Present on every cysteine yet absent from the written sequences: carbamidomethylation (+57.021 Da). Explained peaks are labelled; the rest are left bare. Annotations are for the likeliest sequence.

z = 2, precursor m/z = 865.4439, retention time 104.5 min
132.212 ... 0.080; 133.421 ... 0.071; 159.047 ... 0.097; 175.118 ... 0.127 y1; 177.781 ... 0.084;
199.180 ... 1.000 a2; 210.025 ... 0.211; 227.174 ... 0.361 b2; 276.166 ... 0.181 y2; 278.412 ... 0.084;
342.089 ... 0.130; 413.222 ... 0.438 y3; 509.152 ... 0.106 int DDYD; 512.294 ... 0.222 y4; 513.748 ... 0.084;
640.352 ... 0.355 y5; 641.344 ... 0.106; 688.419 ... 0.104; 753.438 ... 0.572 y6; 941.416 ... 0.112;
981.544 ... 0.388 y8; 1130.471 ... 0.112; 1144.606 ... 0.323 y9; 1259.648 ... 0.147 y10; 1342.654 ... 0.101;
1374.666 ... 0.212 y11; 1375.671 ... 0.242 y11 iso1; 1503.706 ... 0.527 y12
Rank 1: LIEDDYDIIQVHTR, probability 0.99
Mods: none; Chemical formula: C76H120N20O26; Theoretical neutral mass: 1728.8683 Da; Error: +2.9 ppm; Explained intensity: 79%; Backbone bonds with an ion: 11 of 13; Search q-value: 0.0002; Order taken from the database: D7-I8

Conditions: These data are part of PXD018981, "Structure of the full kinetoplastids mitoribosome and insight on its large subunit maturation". The study covers Leishmania tarentolae and Trypanosoma cruzi cruzi. Cleavage enzyme: trypsin. The mass spectrometer was Q Exactive.